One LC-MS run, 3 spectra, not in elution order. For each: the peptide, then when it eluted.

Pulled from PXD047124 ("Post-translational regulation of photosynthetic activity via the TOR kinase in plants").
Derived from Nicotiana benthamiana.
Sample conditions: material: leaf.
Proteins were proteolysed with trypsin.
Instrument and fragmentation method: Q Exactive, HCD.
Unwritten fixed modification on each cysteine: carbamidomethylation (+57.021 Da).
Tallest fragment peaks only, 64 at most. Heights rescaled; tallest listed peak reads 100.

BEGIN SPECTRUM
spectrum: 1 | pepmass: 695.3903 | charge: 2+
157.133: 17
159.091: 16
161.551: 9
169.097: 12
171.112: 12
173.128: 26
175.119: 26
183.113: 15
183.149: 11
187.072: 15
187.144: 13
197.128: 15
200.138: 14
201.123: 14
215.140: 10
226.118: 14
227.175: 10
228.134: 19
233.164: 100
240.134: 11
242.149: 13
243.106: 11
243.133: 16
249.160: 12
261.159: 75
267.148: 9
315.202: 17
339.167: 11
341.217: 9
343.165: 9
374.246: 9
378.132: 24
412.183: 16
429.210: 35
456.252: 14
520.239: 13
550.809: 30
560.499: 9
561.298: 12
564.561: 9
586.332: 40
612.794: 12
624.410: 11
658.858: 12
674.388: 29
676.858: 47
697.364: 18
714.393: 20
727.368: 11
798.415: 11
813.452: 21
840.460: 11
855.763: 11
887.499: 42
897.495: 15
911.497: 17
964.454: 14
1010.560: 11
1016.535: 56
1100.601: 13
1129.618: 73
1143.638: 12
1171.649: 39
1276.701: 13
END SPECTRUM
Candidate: IFLENVIRDAVT, probability 99%
Explained peaks:
171.112: internal AV
187.072: internal DA
201.123: y_2-H2O+
215.140: internal LE-CO
233.164: a_2+
243.133: internal LE
261.159: b_2+
374.246: b_3+
550.809: b_9++
561.298: y_5+
586.332: b_10++
674.388: y_6+
887.499: y_8+
1016.535: y_9+
1100.601: b_9+
1129.618: y_10+
1171.649: b_10+
1276.701: y_11+
RT (min): 45.3

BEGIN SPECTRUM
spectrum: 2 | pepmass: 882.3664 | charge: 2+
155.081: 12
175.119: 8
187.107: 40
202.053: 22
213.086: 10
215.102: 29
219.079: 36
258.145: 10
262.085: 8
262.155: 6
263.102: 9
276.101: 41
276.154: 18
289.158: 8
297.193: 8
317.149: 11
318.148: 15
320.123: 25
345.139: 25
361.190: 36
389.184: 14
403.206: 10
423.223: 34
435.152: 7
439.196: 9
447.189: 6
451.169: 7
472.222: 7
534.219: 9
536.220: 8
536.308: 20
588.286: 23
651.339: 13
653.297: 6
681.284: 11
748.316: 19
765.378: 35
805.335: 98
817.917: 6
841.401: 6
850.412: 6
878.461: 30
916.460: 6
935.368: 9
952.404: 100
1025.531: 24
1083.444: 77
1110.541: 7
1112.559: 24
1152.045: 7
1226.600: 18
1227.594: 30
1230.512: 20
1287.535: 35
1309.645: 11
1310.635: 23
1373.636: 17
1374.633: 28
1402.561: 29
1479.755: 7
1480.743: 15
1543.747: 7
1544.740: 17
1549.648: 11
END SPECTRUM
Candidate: DVFDGFMFGCGQNNR, probability 99%
Explained peaks:
175.119: y_1+
187.107: a_2+
215.102: b_2+
263.102: internal FD
289.158: y_2+
320.123: internal FDG
403.206: y_3+
534.219: b_5+
588.286: y_5+
653.297: a_6+
681.284: b_6+
748.316: y_6+
805.335: y_7+
952.404: y_8+
1083.444: y_9+
1230.512: y_10+
1287.535: y_11+
1402.561: y_12+
RT (min): 42.4

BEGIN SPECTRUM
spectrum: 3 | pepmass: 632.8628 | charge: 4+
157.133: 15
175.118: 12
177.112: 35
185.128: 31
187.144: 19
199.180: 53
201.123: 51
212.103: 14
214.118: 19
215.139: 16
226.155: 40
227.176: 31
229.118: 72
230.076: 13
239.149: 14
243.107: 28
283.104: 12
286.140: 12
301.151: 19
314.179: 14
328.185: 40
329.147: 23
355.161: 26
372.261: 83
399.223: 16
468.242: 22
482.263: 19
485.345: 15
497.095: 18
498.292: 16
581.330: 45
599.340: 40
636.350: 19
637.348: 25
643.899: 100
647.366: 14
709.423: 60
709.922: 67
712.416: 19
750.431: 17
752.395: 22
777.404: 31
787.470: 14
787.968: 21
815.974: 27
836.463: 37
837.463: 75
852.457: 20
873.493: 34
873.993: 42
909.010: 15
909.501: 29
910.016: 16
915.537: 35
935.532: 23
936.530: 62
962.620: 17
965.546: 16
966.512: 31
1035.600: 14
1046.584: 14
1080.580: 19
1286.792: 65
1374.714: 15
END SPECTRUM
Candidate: LLGDVTIAN[Deamidated]GGVMPNIHNLLLPKK, probability 98%
Explained peaks:
199.180: a_2+
214.118: internal GGV
227.176: b_2+
230.076: internal N[Deamidated]GG
286.140: internal LGD
329.147: internal N[Deamidated]GGV
372.261: y_3+
399.223: b_4+
485.345: y_4+
498.292: b_5+
581.330: b_6-H2O+
599.340: b_6+
643.899: y_11++
709.423: y_12++
709.922: y_12++ isotope
712.416: b_7+
787.470: y_14++
787.968: y_14++ isotope
815.974: y_15++
873.493: y_16++
873.993: y_16++ isotope
909.010: y_17++
962.620: y_8+
965.546: y_18++
1286.792: y_11+
RT (min): 45.8